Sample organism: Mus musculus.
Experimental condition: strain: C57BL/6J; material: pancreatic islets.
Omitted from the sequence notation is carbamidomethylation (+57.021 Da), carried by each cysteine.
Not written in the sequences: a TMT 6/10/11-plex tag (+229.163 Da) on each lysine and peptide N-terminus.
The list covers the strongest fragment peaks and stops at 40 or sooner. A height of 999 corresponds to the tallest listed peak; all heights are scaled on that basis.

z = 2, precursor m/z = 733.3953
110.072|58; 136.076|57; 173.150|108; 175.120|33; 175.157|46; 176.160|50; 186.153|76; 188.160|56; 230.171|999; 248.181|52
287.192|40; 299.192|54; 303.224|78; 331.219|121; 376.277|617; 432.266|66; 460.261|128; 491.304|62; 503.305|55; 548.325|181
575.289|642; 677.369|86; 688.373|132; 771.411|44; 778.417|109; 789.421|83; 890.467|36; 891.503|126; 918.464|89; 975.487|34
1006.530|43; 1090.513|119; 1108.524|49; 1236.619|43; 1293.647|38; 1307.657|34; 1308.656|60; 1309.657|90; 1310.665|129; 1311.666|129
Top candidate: TEDLTEGN[+0.9840]K [99%]
PTMs: deamidation on N8
Monoisotopic mass: 1464.7713 Da
Matched intensity: 75%
Cleavages seen: 8 of 8
Order not fixed by the main ion series: none
Peak identities:
- y(1), 376.277
- y(2), 491.304
- y(3), 548.325
- y(4), 677.369
- y(5), 778.417
- y(6), 891.503
- y(7), 1006.530
- b(1), 331.219
- b(2), 460.261
- b(3), 575.289
- b(4), 688.373
- b(5), 789.421
- b(6), 918.464
- b(7), 975.487
- b(8), 1090.513
- b(5)-H2O, 771.411
- a(1), 303.224
- a(2), 432.266
- a(6), 890.467
- intact tag, 230.171